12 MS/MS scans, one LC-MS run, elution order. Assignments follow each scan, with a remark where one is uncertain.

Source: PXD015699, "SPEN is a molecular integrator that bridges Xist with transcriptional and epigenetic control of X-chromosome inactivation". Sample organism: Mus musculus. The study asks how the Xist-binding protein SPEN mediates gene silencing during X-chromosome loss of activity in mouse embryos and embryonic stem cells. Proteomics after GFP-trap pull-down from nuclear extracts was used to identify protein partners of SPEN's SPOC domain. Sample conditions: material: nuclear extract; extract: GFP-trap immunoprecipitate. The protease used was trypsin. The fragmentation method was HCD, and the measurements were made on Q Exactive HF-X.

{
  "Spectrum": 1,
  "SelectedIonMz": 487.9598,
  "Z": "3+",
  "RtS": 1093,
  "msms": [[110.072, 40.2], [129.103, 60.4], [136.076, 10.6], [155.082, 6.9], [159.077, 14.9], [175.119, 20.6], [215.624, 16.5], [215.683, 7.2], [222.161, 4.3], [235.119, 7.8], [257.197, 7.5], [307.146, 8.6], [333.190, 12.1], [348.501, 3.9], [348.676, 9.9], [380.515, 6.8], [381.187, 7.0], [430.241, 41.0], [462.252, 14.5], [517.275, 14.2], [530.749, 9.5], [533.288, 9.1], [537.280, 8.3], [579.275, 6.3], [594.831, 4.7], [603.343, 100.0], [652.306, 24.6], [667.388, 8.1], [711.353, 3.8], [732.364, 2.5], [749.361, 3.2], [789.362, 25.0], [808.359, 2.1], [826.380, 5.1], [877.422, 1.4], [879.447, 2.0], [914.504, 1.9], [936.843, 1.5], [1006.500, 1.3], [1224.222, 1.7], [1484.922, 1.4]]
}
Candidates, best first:
- KKPNATRPVTPPR 0.40
- other 0.60
Annotated peaks:
b2^2: 129.10
y1: 175.12
b2: 257.20
y11-17^2: 594.83
y11^2: 603.34
y12^2: 667.39
Likely co-fragmented peptide: DAPRPDHPPHDGHSPASR [z=4] - y3 333.19, y4 430.24, y5 517.28, b5 537.28, b6 652.31, y7 711.35, b7 789.36, y8 826.38

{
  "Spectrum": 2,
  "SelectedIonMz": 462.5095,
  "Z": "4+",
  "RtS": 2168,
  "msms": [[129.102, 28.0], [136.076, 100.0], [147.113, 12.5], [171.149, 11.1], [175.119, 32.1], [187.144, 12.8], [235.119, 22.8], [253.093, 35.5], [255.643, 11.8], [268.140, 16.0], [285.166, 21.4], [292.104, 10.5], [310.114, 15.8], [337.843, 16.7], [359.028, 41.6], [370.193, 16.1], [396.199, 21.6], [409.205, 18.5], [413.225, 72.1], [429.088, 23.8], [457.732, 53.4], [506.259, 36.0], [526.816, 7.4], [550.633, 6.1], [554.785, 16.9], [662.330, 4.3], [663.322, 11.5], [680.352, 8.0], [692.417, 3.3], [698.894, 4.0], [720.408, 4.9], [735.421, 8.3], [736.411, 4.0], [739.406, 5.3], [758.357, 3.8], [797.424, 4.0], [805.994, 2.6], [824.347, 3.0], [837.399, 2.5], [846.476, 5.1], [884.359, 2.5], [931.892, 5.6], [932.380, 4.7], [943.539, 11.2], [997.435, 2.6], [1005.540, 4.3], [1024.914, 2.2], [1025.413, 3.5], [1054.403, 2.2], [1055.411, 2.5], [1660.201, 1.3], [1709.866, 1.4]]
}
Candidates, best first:
- VVHDPDKLPPREGFLK 0.80
- other 0.20
Annotated peaks:
y1-18: 129.10
y1: 147.11
a2: 171.15
b7^2: 396.20
b6: 663.32
y12^2: 698.89
y7: 846.48
y8: 943.54

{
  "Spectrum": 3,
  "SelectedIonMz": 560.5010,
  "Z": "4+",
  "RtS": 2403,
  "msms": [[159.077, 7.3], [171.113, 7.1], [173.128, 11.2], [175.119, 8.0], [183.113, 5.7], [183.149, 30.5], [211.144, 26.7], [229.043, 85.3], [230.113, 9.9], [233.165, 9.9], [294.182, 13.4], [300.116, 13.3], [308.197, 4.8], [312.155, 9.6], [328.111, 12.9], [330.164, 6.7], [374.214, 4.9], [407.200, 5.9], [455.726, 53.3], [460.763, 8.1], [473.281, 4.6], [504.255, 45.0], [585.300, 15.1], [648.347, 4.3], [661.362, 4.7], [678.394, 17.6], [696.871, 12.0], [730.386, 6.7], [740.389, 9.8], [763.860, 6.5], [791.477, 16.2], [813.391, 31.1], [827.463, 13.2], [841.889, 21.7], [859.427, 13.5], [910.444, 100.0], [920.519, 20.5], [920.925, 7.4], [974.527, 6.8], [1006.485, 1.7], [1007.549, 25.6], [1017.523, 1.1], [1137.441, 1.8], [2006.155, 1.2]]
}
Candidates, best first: unknown
A peptide near this m/z would explain some peaks: LSEIVREFK [z=2] - y2 294.18, b3 330.16, y5 678.39, y6 791.48, b7 827.46, y7 920.52, b8 974.53, y8 1007.55

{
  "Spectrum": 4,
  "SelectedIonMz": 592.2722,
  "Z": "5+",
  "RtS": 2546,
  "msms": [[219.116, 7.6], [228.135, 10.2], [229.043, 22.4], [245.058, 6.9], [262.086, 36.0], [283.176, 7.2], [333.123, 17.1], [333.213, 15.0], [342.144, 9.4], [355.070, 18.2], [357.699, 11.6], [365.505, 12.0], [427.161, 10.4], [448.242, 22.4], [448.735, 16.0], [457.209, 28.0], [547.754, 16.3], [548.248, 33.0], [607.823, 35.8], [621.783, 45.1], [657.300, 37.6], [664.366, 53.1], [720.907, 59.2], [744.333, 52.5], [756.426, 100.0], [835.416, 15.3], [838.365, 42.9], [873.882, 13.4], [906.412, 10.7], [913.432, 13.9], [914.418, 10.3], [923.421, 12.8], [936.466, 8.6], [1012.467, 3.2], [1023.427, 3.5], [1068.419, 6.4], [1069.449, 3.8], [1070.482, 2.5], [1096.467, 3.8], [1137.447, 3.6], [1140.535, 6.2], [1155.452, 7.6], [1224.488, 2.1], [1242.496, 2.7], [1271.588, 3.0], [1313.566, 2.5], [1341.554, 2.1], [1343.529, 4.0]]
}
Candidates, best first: not identified

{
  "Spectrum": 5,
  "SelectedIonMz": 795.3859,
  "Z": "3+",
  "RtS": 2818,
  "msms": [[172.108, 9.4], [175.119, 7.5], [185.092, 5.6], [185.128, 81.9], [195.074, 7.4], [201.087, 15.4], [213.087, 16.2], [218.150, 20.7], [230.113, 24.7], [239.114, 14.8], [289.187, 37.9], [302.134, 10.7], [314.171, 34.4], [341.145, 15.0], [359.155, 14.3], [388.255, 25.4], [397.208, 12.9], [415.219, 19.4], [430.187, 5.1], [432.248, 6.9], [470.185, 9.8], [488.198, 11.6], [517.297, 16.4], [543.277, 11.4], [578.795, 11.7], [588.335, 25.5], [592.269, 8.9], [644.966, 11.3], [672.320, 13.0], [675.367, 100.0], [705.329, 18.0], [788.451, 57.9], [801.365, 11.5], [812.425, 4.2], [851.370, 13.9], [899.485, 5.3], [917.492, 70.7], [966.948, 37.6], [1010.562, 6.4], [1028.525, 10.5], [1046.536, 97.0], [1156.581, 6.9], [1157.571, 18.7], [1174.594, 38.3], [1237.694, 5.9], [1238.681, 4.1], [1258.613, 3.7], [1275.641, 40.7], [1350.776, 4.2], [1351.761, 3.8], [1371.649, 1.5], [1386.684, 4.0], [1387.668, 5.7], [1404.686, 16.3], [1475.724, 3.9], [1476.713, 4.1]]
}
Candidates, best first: no confident match
A peptide near this m/z would explain some peaks: LAETQEEISAEVAAK [z=2] - b2 185.13, y2 218.15, y3 289.19, b3 314.17, y4 388.26, b4 415.22, y5 517.30, b5 543.28, y6 588.34, b6 672.32, y7 675.37, y8 788.45, b7 801.37, y9 917.49, y10 1046.54, y11 1174.59, y12 1275.64, y13 1404.69, y14 1475.72

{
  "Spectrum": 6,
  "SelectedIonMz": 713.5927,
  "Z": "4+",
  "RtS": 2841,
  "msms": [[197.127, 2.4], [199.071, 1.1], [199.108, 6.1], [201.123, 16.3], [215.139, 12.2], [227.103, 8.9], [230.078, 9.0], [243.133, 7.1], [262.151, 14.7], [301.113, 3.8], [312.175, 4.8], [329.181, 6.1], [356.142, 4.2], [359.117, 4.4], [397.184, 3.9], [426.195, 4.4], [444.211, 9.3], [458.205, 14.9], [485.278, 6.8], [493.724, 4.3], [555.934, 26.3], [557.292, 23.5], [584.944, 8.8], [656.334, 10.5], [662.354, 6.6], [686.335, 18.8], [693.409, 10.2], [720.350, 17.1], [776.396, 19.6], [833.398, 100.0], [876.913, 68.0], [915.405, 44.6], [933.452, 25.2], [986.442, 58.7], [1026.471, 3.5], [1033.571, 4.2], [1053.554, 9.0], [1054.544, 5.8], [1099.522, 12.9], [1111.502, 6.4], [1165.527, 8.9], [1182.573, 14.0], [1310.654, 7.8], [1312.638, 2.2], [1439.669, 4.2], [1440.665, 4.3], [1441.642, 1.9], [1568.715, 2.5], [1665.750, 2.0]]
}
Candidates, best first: no peptide assigned

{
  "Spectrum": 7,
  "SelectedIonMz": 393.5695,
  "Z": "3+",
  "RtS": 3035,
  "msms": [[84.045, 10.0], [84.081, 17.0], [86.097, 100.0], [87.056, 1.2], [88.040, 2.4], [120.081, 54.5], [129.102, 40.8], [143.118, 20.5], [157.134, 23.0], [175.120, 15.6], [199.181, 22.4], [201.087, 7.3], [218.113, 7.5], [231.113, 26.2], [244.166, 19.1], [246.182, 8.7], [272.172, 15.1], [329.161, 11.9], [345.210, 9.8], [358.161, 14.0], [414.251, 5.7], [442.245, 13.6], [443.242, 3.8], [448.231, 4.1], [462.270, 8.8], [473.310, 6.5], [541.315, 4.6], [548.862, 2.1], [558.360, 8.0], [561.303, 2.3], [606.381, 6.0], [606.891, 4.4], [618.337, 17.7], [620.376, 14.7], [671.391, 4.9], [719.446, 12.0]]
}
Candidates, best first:
- QFAIVFKTPK 0.95
Monoisotopic mass: 1177.6859 Da; Precursor error: +0.6 ppm; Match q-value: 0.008; Source protein: Nuclear factor NF-kappa-B p105 subunit (Nfkb1, P25799); Residues whose order the peaks leave open: Q1-I4, P9-K10
Annotated peaks:
immonium Q-17: 84.05
immonium K-17: 84.08
immonium L/I: 86.10
immonium F: 120.08
y1-18: 129.10
y2: 244.17
b3-18: 329.16
y3: 345.21
b4-18: 442.25
y4: 473.31
b5-18: 541.32
y5: 620.38
y6: 719.45

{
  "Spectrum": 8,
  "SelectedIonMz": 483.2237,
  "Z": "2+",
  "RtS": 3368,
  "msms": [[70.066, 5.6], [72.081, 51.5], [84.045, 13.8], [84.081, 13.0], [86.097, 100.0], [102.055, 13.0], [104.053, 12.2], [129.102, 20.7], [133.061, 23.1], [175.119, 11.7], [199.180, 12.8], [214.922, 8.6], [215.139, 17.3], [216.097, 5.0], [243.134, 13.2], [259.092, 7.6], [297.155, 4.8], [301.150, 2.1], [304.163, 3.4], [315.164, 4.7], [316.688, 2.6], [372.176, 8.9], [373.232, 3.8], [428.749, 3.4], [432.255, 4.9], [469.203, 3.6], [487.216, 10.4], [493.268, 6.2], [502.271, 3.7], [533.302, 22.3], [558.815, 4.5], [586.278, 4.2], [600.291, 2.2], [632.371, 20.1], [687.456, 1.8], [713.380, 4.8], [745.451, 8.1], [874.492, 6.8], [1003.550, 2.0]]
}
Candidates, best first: no peptide assigned

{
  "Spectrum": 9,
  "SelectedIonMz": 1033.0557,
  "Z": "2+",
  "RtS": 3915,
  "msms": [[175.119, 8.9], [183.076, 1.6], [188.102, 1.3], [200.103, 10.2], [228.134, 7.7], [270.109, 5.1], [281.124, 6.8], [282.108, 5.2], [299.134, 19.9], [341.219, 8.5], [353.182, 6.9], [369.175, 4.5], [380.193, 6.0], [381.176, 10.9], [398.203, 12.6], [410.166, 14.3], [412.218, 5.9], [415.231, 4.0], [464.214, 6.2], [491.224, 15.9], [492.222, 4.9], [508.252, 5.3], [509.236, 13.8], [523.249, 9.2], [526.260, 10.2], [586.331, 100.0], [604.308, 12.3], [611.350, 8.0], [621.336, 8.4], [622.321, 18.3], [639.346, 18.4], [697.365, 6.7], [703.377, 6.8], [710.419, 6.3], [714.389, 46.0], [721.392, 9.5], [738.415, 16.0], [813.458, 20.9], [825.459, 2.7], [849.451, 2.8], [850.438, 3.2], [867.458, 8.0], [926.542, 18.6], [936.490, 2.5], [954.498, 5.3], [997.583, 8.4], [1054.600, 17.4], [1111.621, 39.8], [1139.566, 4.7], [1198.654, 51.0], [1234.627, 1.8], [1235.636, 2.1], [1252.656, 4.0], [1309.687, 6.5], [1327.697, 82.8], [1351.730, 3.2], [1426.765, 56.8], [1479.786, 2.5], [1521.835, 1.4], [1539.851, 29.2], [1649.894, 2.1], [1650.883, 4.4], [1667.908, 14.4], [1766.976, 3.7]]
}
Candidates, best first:
- LSGHRGLQWASLRFSGHR 0.35
- other 0.65
Annotated peaks:
y1: 175.12

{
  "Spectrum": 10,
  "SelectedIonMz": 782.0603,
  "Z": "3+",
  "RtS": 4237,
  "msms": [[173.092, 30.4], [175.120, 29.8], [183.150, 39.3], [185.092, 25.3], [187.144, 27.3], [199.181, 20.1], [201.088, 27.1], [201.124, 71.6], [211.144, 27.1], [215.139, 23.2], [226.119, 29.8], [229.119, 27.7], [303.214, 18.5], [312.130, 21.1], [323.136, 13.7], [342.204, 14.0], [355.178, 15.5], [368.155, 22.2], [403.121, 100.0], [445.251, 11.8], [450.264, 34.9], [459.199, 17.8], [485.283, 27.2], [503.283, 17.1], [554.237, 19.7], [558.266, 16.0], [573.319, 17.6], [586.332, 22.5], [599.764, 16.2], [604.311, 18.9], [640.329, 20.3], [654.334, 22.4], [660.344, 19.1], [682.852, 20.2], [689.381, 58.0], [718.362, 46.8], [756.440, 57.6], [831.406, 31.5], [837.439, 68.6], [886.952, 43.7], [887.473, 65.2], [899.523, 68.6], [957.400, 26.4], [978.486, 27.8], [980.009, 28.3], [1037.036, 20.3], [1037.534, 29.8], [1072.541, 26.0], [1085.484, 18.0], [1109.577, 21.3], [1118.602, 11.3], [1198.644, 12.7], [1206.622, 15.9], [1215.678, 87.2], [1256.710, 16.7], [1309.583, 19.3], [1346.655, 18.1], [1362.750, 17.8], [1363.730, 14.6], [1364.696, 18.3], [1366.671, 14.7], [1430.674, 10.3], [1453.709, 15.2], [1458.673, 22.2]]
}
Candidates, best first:
- EAANWVSSHFPSPIRLEFEK 0.90
Monoisotopic mass: 2343.1648 Da; Precursor error: -2.4 ppm; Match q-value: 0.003; Source protein: DNA polymerase delta catalytic subunit (Pold1, P52431); Residues whose order the peaks leave open: E1-A2, W5-V6, S7-H9, P11-K20
Annotated peaks:
a2: 173.09
b2: 201.09
SSH internal: 312.13
b4-18: 368.16
SSHF internal: 459.20
b5-18: 554.24
PIRLEF internal: 756.44
b15-18^2: 831.41
y14^2: 837.44
y16^2: 980.01
y17^2: 1037.04
y17^2 M+1: 1037.53
y18^2: 1072.54
y10-17: 1198.64
y10: 1215.68
y11: 1362.75

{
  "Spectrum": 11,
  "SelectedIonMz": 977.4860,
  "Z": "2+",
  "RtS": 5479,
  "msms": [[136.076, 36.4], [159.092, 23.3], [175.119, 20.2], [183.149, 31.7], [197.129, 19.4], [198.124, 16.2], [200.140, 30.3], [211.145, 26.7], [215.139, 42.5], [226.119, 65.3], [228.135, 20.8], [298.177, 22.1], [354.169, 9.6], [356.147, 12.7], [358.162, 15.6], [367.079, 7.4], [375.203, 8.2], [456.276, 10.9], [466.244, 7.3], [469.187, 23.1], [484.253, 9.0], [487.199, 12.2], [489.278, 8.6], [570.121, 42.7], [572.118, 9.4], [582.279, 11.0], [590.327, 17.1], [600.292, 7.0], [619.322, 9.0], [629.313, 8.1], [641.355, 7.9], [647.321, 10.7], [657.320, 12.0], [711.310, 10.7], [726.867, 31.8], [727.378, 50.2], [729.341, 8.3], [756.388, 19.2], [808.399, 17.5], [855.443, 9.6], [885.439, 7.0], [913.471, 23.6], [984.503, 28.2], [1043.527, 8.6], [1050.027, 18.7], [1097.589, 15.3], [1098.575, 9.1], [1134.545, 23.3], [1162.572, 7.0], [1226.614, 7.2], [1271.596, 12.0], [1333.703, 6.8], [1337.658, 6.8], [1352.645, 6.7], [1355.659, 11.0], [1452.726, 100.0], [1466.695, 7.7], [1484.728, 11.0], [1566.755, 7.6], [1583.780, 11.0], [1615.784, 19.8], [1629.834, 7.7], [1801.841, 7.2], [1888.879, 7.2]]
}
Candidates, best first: no reliable match

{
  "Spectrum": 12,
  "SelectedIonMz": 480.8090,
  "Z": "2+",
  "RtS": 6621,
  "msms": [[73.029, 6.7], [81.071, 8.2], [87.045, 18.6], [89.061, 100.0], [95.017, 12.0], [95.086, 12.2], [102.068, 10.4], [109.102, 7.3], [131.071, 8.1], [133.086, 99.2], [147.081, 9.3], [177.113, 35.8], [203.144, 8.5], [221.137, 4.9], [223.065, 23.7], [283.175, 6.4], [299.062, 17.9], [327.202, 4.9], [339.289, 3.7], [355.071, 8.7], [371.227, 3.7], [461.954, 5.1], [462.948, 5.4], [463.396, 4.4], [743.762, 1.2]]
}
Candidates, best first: unassigned